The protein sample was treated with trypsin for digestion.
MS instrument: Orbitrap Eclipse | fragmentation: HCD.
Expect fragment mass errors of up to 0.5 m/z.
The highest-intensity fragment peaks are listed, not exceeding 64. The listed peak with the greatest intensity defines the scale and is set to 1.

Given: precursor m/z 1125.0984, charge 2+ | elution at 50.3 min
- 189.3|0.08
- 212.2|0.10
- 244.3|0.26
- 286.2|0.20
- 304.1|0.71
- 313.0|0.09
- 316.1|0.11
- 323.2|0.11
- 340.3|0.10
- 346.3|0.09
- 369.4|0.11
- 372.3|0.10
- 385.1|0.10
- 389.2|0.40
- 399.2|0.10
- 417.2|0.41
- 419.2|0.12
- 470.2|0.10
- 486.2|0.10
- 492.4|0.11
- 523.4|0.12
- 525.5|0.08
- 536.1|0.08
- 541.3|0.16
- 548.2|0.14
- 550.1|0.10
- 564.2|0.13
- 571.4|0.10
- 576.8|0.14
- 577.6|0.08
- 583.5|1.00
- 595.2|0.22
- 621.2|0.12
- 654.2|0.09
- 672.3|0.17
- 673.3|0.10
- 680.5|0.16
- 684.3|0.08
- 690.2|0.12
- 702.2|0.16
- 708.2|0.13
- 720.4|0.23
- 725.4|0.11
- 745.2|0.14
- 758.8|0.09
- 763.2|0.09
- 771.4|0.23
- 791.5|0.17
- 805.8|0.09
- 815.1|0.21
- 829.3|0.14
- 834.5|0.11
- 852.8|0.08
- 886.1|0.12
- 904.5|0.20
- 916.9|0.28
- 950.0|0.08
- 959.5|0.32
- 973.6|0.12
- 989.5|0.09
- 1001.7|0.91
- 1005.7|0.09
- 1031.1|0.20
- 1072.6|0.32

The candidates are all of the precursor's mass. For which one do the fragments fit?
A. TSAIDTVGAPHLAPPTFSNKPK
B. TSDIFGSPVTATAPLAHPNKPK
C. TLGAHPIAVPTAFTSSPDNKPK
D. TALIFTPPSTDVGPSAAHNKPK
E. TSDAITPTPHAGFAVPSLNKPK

Answer B: TSDIFGSPVTATAPLAHPNKPK.

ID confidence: almost certain, 99%
Peak labels:
189.3 b2+
244.3 y2+
286.2 b3-H2O+
304.1 b3+
372.3 y3+
389.2 a4+
399.2 b4-H2O+
417.2 b4+
486.2 y4+
564.2 b5+
583.5 y5+
621.2 b6+
690.2 b7-H2O+
708.2 b7+
720.4 y6+
791.5 y7+
815.1 y16++
904.5 b9+ or y8+
973.6 y19++
1001.7 y9+
1005.7 b10+
1031.1 y20++
1072.6 y10+